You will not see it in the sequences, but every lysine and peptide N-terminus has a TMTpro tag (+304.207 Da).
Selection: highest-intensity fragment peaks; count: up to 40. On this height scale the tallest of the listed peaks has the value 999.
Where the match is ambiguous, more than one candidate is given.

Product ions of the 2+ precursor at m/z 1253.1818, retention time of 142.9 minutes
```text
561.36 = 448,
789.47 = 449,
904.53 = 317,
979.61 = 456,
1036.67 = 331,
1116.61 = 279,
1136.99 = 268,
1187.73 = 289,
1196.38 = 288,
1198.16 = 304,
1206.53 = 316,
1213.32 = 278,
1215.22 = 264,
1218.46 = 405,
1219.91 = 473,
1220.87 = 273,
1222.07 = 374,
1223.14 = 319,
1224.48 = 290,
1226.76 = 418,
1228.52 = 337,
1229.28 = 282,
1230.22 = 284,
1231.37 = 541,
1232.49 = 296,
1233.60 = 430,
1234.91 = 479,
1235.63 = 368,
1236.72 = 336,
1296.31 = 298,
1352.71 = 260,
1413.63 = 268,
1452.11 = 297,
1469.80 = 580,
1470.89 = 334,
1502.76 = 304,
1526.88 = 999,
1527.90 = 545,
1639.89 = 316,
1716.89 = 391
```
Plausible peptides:
- TPESFLGPNAALVDLDSLVSR (prob. 0.90)
Modifications: only the fixed ones
Theoretical neutral mass: 2504.3447 Da
Mass error: +1.7 ppm
Intensity explained: 41%
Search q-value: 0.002
Taxon: Homo sapiens
Neutral mass: 2504.349 Da
Order taken from the database: T1-F5, P8-A10, L15-D16, S17-R21
Peak annotations: y5+ 561.36 | y7+ 789.47 | y8+ 904.53 | b6+ 979.61 | b7+ 1036.67 | y10+ 1116.61 | y11+ 1187.73 | y14+ 1469.80 | y14+ iso1 1470.89 | b12+ 1502.76 | y15+ 1526.88 | y15+ iso1 1527.90 | y16+ 1639.89 | b14+ 1716.89

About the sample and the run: The sample analysed here came from Homo sapiens. Sample details: strain: HEK293T; material: cultured cells; extract: AHA-labelled newly synthesized proteins, streptavidin enrichment. The digest was prepared with trypsin. The peptide ions were fragmented by CID; the mass spectrometer was Orbitrap Fusion Lumos. Fragment tolerance: 0.5 m/z.